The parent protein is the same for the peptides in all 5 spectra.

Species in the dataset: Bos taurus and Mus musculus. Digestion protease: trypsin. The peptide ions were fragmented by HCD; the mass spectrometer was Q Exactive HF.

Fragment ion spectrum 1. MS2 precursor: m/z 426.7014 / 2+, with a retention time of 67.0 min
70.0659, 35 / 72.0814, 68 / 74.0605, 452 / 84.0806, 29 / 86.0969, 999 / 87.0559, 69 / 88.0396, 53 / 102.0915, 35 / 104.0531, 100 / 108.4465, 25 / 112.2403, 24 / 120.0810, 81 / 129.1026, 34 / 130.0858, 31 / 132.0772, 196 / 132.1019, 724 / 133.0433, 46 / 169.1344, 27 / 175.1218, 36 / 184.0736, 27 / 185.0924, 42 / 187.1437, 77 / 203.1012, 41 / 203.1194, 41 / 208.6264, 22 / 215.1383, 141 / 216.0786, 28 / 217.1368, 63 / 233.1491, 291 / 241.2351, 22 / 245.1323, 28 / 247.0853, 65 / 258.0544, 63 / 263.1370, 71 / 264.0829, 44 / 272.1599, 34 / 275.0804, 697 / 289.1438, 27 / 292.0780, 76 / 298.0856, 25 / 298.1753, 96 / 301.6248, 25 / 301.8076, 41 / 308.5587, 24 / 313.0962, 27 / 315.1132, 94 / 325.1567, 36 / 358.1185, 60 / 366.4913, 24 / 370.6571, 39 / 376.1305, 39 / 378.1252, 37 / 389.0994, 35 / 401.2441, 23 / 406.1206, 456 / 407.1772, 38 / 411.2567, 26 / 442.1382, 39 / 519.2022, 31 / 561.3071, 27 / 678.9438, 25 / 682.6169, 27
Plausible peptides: {"NC[Carbamidomethyl]MLTTL": "90%"}
Peak identities:
74.06: immonium T
86.10: immonium L/I
87.06: a1
104.05: immonium M
132.10: y1
133.04: immonium C(cam)
185.09: internal-TT-H2O
203.10: internal-TT
215.14: y2-H2O
217.14: internal-ML-CO
233.15: y2
245.13: internal-ML
247.09: a2
258.05: b2-NH3
264.08: internal-C[Carbamidomethyl]M-CO
275.08: b2
292.08: internal-C[Carbamidomethyl]M
378.13: a3
406.12: b3
519.20: b4

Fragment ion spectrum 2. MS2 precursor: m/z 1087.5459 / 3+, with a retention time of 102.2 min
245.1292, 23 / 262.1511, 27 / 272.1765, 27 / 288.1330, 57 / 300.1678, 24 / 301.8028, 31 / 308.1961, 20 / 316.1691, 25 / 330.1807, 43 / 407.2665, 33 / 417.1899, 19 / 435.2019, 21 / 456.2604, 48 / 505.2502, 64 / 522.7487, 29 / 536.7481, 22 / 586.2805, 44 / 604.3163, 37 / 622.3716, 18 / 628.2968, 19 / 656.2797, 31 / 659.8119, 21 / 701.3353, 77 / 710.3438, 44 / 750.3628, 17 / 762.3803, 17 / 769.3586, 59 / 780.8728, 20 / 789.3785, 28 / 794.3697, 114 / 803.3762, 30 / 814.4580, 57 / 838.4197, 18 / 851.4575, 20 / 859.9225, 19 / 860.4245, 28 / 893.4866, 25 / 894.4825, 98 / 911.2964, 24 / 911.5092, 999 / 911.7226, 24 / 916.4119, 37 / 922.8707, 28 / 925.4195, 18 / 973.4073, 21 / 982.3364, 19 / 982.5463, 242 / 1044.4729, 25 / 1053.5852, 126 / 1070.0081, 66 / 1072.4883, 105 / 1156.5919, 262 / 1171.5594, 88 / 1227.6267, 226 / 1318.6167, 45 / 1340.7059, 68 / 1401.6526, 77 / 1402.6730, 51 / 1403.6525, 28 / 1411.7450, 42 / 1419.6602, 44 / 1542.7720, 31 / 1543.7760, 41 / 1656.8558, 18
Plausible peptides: {"FGENHAIM[Oxidation]GVVFTWIMALACAAPPLVGWSR": "99%"}
Peak identities:
245.13: y2-NH3
262.15: y2
272.18: internal-WI-CO
288.13: internal-TW
300.17: internal-WI
308.20: internal-PPL
316.17: internal-IMA
407.27: internal-PPLV
417.19: internal-FTW-H2O
435.20: internal-FTW
456.26: y8^2+
505.25: y4
536.75: b10^2+
586.28: b11^2+
604.32: y5
656.28: b6
659.81: b12^2+
701.34: b13-H2O^2+
710.34: b13^2+
769.36: b7
794.37: b14-H2O^2+
803.38: b14^2+
814.46: y7
859.92: b15^2+
860.42: b15^2+ 13C
893.49: y8-H2O
894.48: y8-NH3
911.51: y8
916.41: b8
973.41: b9
982.55: y9
1053.59: y10
1072.49: b10
1156.59: y11
1171.56: b11
1227.63: y12
1318.62: b12
1340.71: y13
1401.65: b13-H2O
1402.67: b13-NH3
1411.75: y14
1419.66: b13
1542.77: y15
1543.78: b29^2+

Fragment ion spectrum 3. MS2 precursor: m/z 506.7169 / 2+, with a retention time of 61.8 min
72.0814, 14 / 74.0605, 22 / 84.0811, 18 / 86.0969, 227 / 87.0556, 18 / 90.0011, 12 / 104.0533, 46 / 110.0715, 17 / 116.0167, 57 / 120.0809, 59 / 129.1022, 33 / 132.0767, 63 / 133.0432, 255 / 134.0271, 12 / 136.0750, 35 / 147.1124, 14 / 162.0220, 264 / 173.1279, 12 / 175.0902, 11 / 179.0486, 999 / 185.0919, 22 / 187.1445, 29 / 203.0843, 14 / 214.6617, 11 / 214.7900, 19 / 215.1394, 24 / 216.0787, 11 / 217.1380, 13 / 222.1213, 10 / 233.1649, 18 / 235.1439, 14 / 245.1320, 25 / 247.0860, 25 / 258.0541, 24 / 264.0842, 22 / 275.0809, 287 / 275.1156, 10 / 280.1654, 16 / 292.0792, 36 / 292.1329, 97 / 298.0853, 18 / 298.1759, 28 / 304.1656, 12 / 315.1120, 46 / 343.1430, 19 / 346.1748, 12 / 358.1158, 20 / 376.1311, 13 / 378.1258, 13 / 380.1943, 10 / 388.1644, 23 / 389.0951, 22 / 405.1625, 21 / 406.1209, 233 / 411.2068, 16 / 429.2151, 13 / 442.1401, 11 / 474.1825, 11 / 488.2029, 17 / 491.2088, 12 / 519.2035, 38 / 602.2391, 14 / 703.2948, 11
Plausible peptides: {"NC[Carbamidomethyl]MLTTLC[Carbamidomethyl]": "98%"}
Peak identities:
74.06: immonium T
86.10: immonium L/I
87.06: a1
104.05: immonium M
133.04: immonium C(cam)
179.05: y1
187.14: internal-LT-CO
215.14: internal-LT
217.14: internal-ML-CO
245.13: internal-ML
247.09: a2
258.05: b2-NH3
264.08: internal-C[Carbamidomethyl]M-CO
275.08: b2
292.08: internal-C[Carbamidomethyl]M
292.13: y2
378.13: a3
389.10: b3-NH3
405.16: internal-C[Carbamidomethyl]ML
406.12: b3
491.21: a4
519.20: b4
602.24: b5-H2O
703.29: b6-H2O

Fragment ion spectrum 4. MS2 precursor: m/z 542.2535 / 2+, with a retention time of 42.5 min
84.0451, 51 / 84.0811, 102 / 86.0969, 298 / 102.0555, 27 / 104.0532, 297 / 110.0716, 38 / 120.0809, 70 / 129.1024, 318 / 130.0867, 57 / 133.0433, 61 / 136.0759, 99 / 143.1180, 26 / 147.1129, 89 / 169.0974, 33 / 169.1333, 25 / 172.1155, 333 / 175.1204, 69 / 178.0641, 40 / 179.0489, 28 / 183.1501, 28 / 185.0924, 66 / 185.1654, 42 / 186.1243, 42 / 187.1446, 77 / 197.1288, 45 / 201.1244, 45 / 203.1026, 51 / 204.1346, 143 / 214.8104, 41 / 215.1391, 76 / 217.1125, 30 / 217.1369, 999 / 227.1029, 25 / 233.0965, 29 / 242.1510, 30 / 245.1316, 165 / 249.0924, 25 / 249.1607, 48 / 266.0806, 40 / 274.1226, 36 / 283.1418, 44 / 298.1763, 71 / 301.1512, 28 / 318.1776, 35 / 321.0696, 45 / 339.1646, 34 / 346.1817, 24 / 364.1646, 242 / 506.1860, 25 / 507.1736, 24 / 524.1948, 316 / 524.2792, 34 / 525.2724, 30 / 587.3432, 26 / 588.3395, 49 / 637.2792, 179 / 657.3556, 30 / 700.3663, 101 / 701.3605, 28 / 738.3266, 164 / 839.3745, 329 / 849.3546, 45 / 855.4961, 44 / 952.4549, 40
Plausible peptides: {"MLTTLC[Carbamidomethyl]C[Carbamidomethyl]GK": "99%"}
Peak identities:
84.08: immonium K-NH3
86.10: immonium L/I
104.05: immonium M
129.10: y1-H2O
130.09: y1-NH3
133.04: immonium C(cam)
147.11: y1
185.09: internal-TT-H2O
186.12: y2-H2O
187.14: internal-LT-CO
197.13: internal-LT-H2O
203.10: internal-TT
204.13: y2
215.14: internal-LT
217.14: a2
245.13: b2
274.12: internal-LC[Carbamidomethyl]
321.07: internal-C[Carbamidomethyl]C[Carbamidomethyl]
346.18: b3
364.16: y3
506.19: y4-H2O
507.17: y4-NH3
524.19: y4
637.28: y5
738.33: y6
839.37: y7
952.45: y8

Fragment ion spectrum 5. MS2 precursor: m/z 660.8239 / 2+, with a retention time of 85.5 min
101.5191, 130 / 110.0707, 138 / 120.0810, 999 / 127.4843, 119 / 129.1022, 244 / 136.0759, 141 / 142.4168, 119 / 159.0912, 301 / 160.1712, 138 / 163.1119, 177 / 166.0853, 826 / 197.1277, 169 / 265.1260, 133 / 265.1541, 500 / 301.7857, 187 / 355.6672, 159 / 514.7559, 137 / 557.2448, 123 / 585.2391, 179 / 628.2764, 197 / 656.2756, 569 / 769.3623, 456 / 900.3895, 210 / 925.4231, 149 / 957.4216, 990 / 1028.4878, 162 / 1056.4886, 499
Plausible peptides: {"FGENHAIMGVVF": "99%"}
Peak identities:
110.07: immonium H
120.08: immonium F
166.09: y1
265.15: y2
557.24: a5
585.24: b5
628.28: a6
656.28: b6
769.36: b7
957.42: b9
1028.49: a10
1056.49: b10

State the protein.
Rhodopsin (Rho, P15409, Mus musculus).

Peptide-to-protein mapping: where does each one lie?
FGENHAIMGVVF (148-159), FGENHAIMGVVFTWIMALACAAPPLVGWSR (148-177), NCMLTTL (315-321), NCMLTTLC (315-322), MLTTLCCGK (317-325).

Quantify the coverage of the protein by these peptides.
12%, that is 41 of 348 residues.